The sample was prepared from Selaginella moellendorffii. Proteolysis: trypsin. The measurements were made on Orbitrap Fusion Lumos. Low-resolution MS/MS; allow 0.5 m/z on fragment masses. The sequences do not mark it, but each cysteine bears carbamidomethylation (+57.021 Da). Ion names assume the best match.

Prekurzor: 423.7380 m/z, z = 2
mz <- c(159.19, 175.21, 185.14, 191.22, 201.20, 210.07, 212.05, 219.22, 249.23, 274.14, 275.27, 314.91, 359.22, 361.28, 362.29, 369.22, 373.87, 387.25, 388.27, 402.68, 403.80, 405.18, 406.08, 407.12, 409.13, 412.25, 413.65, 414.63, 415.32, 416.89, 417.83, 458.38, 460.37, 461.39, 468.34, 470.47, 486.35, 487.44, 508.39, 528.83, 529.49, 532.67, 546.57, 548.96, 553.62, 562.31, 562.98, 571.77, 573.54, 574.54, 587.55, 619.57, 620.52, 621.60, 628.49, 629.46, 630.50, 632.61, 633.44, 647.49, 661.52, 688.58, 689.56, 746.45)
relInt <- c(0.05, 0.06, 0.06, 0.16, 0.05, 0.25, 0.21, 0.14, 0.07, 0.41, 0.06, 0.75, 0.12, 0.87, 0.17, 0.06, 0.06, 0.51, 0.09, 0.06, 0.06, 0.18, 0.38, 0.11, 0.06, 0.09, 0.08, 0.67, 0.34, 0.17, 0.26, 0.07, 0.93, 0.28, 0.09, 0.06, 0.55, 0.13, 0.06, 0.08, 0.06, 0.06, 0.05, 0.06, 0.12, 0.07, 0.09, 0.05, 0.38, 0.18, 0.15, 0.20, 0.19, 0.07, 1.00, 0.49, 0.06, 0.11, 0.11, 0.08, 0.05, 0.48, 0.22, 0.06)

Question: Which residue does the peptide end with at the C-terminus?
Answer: Residue: arginine (R).

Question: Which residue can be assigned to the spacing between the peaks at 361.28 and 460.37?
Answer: Observed 99.09, residue mass 99.07, matched to valine (V).

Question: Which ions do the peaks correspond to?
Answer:
y4 460.37
y3 361.28
precursor-H2O^2+ 414.63
b5 486.35
b4 387.25
y6 688.58
b3 274.14
y5 573.54
y4 iso1 461.39
y6 iso1 689.56
y5 iso1 574.54
y3 iso1 362.29
b5 iso1 487.44
a4 359.22
b4 iso1 388.27
b5-H2O 468.34
a5 458.38
y1 175.21
b4-H2O 369.22
b2 159.19

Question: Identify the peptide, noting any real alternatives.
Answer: TGDLVSVR
Posterior probability: 99%

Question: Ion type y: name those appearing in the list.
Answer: y1, y3, y4, y5 and y6.

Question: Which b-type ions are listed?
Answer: b2, b3, b4 and b5.